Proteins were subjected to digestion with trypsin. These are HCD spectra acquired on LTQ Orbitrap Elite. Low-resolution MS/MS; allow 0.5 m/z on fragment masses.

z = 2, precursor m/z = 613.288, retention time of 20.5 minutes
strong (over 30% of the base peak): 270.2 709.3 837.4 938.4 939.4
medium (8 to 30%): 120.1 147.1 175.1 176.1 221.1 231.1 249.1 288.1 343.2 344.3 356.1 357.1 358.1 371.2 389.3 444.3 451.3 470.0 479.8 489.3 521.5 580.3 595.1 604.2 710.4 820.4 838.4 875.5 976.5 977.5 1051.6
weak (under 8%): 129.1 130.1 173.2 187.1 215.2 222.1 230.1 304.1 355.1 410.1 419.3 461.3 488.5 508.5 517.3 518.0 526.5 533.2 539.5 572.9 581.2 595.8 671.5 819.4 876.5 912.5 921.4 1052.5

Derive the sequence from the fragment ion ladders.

Neutral mass 1224.561 Da (precursor m/z 613.288, 2+).

Take water plus a proton (19.018) as the start and read the y series from the C-terminus:
y2 304.1: +285.1 = possibly E + R, or V + W
y3 451.3: +147.2 = F
y4 580.3: +129.0 = E
y5 709.3: +129.0 = E
y6 837.4: +128.1 = K/Q
y7 938.4: +101.0 = T
y8 1051.6: +113.2 = L/I
Difference between MH+ and the last y ion: 174.0 = possibly A + C, or S + S

Take a proton (1.007) as the start and read the b series from the N-terminus:
b 288.1: +287.1 = possibly M + R, or T + W
b 389.3: +101.2 = T
b 517.3: +128.0 = K/Q

Result: (174.0 Da)LT(K/Q)EEF(285.1 Da), incomplete where a mass is shown. L is written for L/I.

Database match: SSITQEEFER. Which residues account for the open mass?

SS accounts for the 174.0 gap (calc. 174.064).
ER accounts for the 285.1 gap (calc. 285.144).
Peptide mass: 1224.562 Da (calculated).

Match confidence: 99%
Peak annotations: y2 = 304.1; y3 = 451.3; y4 = 580.3; y5 = 709.3; y5^2 = 355.1; y6 = 837.4; y6^2 = 419.3; y7 = 938.4; y7^2 = 470.0; y8 = 1051.6; b3 = 288.1; b4 = 389.3; b5 = 517.3; y6-H2O = 819.4; y6-NH3 = 820.4; y7-NH3 = 921.4; b3-H2O = 270.2; b4-H2O = 371.2; a2 = 147.1; a5 = 489.3; b2 or y1 = 175.1; prec-H2O^2 = 604.2; F immonium = 120.1; y4 isotope = 581.2; y5 isotope = 710.4; y6 isotope = 838.4; y7 isotope = 939.4; y8 isotope = 1052.5